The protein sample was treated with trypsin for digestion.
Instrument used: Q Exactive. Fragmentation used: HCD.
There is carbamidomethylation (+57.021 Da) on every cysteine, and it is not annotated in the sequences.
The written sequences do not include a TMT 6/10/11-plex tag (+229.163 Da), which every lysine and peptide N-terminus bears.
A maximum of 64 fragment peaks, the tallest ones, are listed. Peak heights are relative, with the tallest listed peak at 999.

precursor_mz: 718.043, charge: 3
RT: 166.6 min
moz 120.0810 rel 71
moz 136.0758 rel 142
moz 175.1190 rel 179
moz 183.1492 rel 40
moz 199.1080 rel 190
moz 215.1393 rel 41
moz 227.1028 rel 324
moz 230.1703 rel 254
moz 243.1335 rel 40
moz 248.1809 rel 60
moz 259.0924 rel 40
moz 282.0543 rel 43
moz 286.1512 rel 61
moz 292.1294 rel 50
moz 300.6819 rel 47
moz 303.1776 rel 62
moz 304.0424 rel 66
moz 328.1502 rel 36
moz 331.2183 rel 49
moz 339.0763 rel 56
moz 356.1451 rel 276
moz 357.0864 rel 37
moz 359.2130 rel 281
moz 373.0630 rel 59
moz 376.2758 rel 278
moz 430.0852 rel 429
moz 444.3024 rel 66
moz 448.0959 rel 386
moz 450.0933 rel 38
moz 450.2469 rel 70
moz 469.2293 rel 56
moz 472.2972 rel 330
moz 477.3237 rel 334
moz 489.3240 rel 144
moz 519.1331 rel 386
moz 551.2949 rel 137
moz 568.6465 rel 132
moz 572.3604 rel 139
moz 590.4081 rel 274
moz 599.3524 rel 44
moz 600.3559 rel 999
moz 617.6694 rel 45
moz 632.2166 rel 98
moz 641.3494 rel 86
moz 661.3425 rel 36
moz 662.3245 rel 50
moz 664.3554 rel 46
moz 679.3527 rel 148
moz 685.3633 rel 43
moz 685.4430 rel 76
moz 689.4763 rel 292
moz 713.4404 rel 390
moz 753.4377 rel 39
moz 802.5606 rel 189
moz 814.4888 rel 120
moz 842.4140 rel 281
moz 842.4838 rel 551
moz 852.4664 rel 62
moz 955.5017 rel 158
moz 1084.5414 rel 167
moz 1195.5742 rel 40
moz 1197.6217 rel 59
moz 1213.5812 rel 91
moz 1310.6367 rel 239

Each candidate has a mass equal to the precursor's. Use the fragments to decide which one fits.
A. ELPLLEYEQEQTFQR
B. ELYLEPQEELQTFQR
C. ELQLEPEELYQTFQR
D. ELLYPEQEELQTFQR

Candidate C.

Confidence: 99%
Peak annotations: 120.08: imm(F) | 136.08: imm(Y) | 175.12: y1 | 199.11: int. EP-CO | 215.14: int. LE-CO | 227.10: int. EP | 230.17: intact tag | 243.13: int. LE | 259.09: int. EE | 286.15: y2-NH3 | 292.13: int. YQ | 303.18: y2 | 331.22: a1 | 356.15: int. EPE | 359.21: b1 | 444.30: a2 | 450.25: y3 | 469.23: int. LEPE | 472.30: b2 | 551.29: y4 | 572.36: a3 | 600.36: b3 | 661.34: y5-H2O | 662.32: y5-NH3 | 679.35: y5 | 685.44: a4 | 713.44: b4 | 814.49: a5 | 842.41: y6 | 842.48: b5 | 955.50: y7 | 1084.54: y8 | 1195.57: y9-H2O | 1197.62: b8 | 1213.58: y9 | 1310.64: y10